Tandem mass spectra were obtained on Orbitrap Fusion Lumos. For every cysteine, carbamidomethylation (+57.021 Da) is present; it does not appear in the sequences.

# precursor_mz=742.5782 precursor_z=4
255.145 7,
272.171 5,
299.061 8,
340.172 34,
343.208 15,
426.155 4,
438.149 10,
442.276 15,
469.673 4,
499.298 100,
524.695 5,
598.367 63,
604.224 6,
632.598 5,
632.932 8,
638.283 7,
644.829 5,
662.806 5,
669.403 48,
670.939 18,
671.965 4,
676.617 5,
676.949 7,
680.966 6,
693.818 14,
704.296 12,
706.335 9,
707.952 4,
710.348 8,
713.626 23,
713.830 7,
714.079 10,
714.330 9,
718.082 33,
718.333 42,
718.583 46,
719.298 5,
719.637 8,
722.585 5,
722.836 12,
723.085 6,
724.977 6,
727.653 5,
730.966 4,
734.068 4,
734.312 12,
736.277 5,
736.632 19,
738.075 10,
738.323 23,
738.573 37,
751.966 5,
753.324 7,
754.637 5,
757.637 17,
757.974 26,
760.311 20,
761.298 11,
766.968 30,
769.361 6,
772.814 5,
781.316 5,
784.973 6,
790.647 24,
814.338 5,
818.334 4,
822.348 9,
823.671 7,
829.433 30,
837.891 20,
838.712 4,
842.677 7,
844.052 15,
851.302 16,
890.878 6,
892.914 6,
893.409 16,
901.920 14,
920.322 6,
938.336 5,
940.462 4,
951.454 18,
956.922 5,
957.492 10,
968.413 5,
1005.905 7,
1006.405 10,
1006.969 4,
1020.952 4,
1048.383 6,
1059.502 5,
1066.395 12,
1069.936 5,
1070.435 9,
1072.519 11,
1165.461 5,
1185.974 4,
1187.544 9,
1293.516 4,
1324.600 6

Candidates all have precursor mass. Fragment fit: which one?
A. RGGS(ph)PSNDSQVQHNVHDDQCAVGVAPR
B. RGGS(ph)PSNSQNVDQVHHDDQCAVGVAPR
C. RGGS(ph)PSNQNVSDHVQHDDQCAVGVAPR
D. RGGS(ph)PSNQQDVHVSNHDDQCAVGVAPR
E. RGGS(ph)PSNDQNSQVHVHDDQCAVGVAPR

A fits best.

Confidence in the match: 98%
Fragment matches:
- y2-NH3, 255.145
- y2, 272.171
- b4-H3PO4, 340.172
- y3, 343.208
- b8++, 426.155
- b4, 438.149
- y4, 442.276
- b9++, 469.673
- y5, 499.298
- b10-H2O++, 524.695
- y6, 598.367
- b6-H2O, 604.224
- b17+++, 632.598
- b17+++ isotope, 632.932
- y12++, 662.806
- y7, 669.403
- b18+++, 670.939
- y19+++, 706.335
- b19+++, 713.626
- prec-H3PO4++++, 718.082
- prec-H3PO4++++ isotope, 718.333
- prec-H3PO4++++ 2nd isotope, 718.583
- b7, 736.277
- prec-H2O++++, 738.075
- prec-NH3++++, 738.323
- prec-NH3++++ isotope, 738.573
- b8-H3PO4, 753.324
- b20+++, 766.968
- y14++, 769.361
- b14++, 772.814
- b21+++, 790.647
- b15++, 822.348
- b22+++, 823.671
- y8, 829.433
- y15++, 837.891
- b23+++, 842.677
- y23+++, 844.052
- b8, 851.302
- b16++, 890.878
- y16-H2O++, 892.914
- y16-NH3++, 893.409
- y16++, 901.920
- b9-H2O, 920.322
- b9, 938.336
- y9-NH3, 940.462
- y17++, 951.454
- b18-H3PO4++, 956.922
- y9, 957.492
- b10-H3PO4, 968.413
- b18++, 1005.905
- b18++ isotope, 1006.405
- y18-NH3++, 1006.969
- b19-H3PO4++, 1020.952
- b10-H2O, 1048.383
- b10, 1066.395
- b19++, 1069.936
- b19++ isotope, 1070.435
- y10, 1072.519
- b11, 1165.461
- y11, 1187.544
- b12, 1293.516
- y12, 1324.600